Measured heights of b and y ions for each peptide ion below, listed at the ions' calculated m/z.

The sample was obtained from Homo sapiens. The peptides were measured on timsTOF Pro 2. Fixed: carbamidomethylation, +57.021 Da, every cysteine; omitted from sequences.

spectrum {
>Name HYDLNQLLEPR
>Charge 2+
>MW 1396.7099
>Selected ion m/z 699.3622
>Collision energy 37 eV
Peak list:
272.172 | 82% <y2+>
301.130 | 50% <b2+>
401.214 | 66% <y3+>
416.156 | 58% <b3+>
529.241 | 39% <b4+>
627.382 | 100% <y5+>
755.441 | 66% <y6+>
771.342 | 34% <b6+>
869.484 | 27% <y7+>
884.426 | 23% <b7+>
982.568 | 91% <y8+>
997.510 | 50% <b8+>
1097.595 | 88% <y9+>
1126.553 | 50% <b9+>
1260.658 | 51% <y10+>
}

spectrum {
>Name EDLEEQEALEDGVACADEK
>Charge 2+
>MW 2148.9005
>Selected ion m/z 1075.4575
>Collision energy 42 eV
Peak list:
358.161 | 72% <b3+>
391.182 | 100% <y3+>
462.219 | 71% <y4+>
487.203 | 22% <b4+>
616.246 | 86% <b5+>
622.250 | 78% <y5+>
693.287 | 81% <y6+>
744.305 | 67% <b6+>
792.356 | 52% <y7+>
849.377 | 70% <y8+>
873.347 | 49% <b7+>
944.384 | 73% <b8+>
964.404 | 58% <y9+>
1057.468 | 69% <b9+>
1093.447 | 24% <y10+>
1186.511 | 13% <b10+>
1206.531 | 63% <y11+>
1277.568 | 57% <y12+>
1301.538 | 57% <b11+>
1457.628 | 46% <b13+>
1663.712 | 13% <y15+>
}

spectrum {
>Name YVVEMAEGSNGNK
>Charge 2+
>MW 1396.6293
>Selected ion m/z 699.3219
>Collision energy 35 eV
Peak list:
263.139 | 100% <b2+>
318.177 | 44% <y3+>
362.207 | 40% <b3+>
432.220 | 55% <y4+>
491.250 | 7% <b4+>
576.274 | 33% <y6+>
705.316 | 34% <y7+>
776.353 | 78% <y8+>
907.394 | 37% <y9+>
1036.436 | 7% <y10+>
1135.505 | 39% <y11+>
1137.488 | 47% <b11+>
1234.573 | 36% <y12+>
}

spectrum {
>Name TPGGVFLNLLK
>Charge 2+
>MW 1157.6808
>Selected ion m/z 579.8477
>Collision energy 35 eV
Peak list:
260.197 | 30% <y2+>
313.151 | 94% <b4+>
373.281 | 100% <y3+>
487.324 | 70% <y4+>
600.408 | 94% <y5+>
672.372 | 60% <b7+>
747.476 | 76% <y6+>
786.414 | 25% <b8+>
899.499 | 21% <b9+>
903.566 | 34% <y8+>
960.588 | 25% <y9+>
1057.641 | 41% <y10+>
}